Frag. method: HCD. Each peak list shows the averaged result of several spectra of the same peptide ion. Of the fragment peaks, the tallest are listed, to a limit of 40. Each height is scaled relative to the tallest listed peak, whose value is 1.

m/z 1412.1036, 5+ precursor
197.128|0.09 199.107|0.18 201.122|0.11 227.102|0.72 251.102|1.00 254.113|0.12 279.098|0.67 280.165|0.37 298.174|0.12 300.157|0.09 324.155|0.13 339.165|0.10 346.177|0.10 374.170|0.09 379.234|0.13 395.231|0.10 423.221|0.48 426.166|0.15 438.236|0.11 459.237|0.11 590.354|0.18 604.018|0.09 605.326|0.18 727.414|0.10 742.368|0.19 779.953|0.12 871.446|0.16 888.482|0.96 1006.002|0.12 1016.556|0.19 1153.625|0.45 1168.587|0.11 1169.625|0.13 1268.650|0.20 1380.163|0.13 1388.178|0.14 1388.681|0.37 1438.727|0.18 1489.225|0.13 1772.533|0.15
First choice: DYFPEPVTVSWNSGALTSGVHTFPAVLQSSGLYSLSSVVTVPSSSLGTQTYIC[Carbamidomethyl]NVN[Deamidated]HKPSNTKVDK
Est. probability: 0.45
Marked peaks:
mz,ion
251.102,a2
888.482,y8
227.102,internal-PE
279.098,b2
423.221,internal-PEPV
1153.625,y10
280.165,internal-PVT-H2O
1388.681,y25++
1268.650,y11
1016.556,y9
199.107,internal-PE-CO
590.354,y5
871.446,y8-NH3
426.166,b3
324.155,internal-PEP
1380.163,y25-NH3++
298.174,internal-PVT
201.122,internal-VT
346.177,internal-TFP
374.170,internal-FPE
197.128,internal-PV